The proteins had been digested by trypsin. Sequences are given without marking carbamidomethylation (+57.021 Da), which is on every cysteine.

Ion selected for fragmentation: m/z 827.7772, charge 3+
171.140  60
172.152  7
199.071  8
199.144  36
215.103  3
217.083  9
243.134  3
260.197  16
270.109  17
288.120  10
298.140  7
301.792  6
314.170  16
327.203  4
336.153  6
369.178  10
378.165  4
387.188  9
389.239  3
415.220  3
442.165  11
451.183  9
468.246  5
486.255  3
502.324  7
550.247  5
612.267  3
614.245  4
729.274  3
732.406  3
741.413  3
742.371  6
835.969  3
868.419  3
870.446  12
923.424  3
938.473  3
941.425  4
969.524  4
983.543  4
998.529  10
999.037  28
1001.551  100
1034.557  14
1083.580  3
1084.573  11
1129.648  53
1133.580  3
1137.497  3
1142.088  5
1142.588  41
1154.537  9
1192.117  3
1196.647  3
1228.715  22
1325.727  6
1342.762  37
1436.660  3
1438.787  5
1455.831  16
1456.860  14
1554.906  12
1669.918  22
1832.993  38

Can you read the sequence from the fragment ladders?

For the precursor at m/z 827.7772 in charge state 3+, the neutral mass is 2480.310 Da.

Beginning at water plus a proton (19.018), read the y ions from the C-terminus:
y2 260.197: +241.179 = maybe K + L/I; order not shown
y3 389.239: +129.042 = E
y4 502.324: +113.085 = L/I
y6 732.406: +230.082 = maybe E + T; order not shown
y 1001.551: +269.145 = an unresolved gap
y 1129.648: +128.097 = K
y 1228.715: +99.067 = V
y 1342.762: +114.047 = N
y 1455.831: +113.069 = L/I
y 1554.906: +99.075 = V
y 1669.918: +115.012 = D
y 1832.993: +163.075 = Y
The gap from the last y ion to the whole peptide (MH+) is 648.32, which corresponds to an unresolved gap

b-ion series, N-terminus onward, starting at 1.007 (a proton):
b2 199.144: +198.137 = perhaps V + V
b3 314.170: +115.026 = D
b4 415.220: +101.050 = T
b5 486.255: +71.035 = A

Joining the ladders at b 486.255 and y 1832.993: 163.08 = Y

So far the sequence reads <198.137>DTAYYDVLNVK<269.145><230.082>LE<241.179>, with masses in place of the unread parts. L stands for leucine or isoleucine, which have the same mass.

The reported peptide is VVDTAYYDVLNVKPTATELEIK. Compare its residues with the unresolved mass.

198.137 = VV (calculated 198.137)
269.145 = PTA (calculated 269.138)
230.082 = TE (calculated 230.090)
241.179 = IK (calculated 241.179)
Peptide mass: 2480.305 Da (calculated).

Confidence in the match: 0.99
Ion assignments:
m/z 199.071: internal-DT-H2O
m/z 199.144: b2
m/z 215.103: internal-VD
m/z 217.083: internal-DT
m/z 243.134: internal-EL
m/z 260.197: y2
m/z 270.109: internal-DTA-H2O
m/z 288.120: internal-DTA
m/z 314.170: b3
m/z 327.203: internal-VLN
m/z 336.153: internal-TAY
m/z 378.165: internal-YDV
m/z 387.188: internal-VDTA
m/z 389.239: y3
m/z 415.220: b4
m/z 451.183: internal-DTAY
m/z 468.246: b5-H2O
m/z 486.255: b5
m/z 502.324: y4
m/z 732.406: y6
m/z 983.543: y9-H2O
m/z 998.529: y17^2
m/z 1001.551: y9
m/z 1084.573: y19^2
m/z 1129.648: y10
m/z 1133.580: y20-NH3^2
m/z 1142.088: y20^2
m/z 1228.715: y11
m/z 1325.727: y12-NH3
m/z 1342.762: y12
m/z 1455.831: y13
m/z 1554.906: y14
m/z 1669.918: y15
m/z 1832.993: y16